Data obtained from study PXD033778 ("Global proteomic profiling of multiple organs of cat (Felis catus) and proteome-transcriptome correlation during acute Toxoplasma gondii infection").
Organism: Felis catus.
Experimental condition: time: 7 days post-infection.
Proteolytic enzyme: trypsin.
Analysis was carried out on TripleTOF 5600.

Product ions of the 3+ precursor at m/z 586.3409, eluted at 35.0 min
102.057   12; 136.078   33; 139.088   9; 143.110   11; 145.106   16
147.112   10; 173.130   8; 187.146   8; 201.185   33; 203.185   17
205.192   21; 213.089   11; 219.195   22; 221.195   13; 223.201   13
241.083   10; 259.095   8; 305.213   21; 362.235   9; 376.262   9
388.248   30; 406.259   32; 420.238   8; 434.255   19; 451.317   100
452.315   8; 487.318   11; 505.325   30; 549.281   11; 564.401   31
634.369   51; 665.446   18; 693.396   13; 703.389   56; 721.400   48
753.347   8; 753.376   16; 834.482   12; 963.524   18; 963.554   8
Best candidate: (+304.21)-TVESLEETLK(+304.21) [99%]
Chemical formula: C63[13C]14H133N17[15N]2O26
Calculated monoisotopic mass: 1756.0080 Da
Bonds covered: 9 of 9
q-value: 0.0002
Protein match: Prostaglandin reductase 1 (PTGR1, A0ABI7WG65)
Peaks accounted for: intact tag (305.213), b1 (406.259), y1 (451.317), b2-H2O (487.318), b2 (505.325), y2 (564.401), b3 (634.369), y3 (665.446), b4-H2O (703.389), b4 (721.400), b5 (834.482), b6 (963.524)